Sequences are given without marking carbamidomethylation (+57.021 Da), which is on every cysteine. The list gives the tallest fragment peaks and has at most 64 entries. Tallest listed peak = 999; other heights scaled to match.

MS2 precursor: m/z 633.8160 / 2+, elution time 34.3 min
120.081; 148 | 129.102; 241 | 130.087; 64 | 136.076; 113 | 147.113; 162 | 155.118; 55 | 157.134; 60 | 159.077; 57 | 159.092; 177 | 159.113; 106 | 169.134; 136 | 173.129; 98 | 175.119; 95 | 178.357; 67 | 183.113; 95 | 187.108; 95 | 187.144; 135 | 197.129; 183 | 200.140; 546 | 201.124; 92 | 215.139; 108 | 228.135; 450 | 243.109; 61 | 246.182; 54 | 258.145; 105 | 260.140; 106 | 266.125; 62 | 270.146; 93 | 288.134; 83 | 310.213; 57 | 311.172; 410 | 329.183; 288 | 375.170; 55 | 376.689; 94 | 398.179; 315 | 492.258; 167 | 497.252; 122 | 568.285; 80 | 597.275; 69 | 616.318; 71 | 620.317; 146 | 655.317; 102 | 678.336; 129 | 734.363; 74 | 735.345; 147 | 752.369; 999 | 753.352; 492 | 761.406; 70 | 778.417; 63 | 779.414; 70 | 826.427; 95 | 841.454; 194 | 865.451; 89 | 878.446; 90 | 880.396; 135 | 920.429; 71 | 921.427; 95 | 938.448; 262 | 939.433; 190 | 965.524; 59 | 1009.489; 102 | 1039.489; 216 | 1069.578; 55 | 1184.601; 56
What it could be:
1. NLTWPSGIHQN | 0.99
Modifications: none
Intensity explained: 58%
Cleavages seen: 6 of 10
Assigned peaks: [(398.179, "y3+ +HQN"), (568.285, "y5+ +GI"), (655.317, "y6+ +S"), (752.369, "y7+ +P"), (376.689, "y7++"), (938.448, "y8+ +W"), (1039.489, "y9+ +T"), (228.135, "b2+ +NL"), (329.183, "b3+ +T"), (243.109, "y2-H2O+"), (734.363, "y7-H2O+"), (735.345, "y7-NH3+"), (921.427, "y8-NH3+"), (311.172, "b3-H2O+"), (497.252, "b4-H2O+"), (200.140, "a2+"), (187.144, "internal LT-CO"), (197.129, "internal LT-H2O"), (215.139, "internal LT"), (258.145, "internal SGI"), (260.140, "internal TW-CO"), (266.125, "internal HQ"), (288.134, "internal TW"), (492.258, "internal PSGIH"), (620.317, "internal PSGIHQ"), (159.092, "immonium W")]

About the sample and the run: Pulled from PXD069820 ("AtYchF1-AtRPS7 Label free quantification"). organism=Arabidopsis thaliana. The digest was prepared with trypsin. Mass spectrometer Orbitrap Fusion Lumos, fragmentation HCD.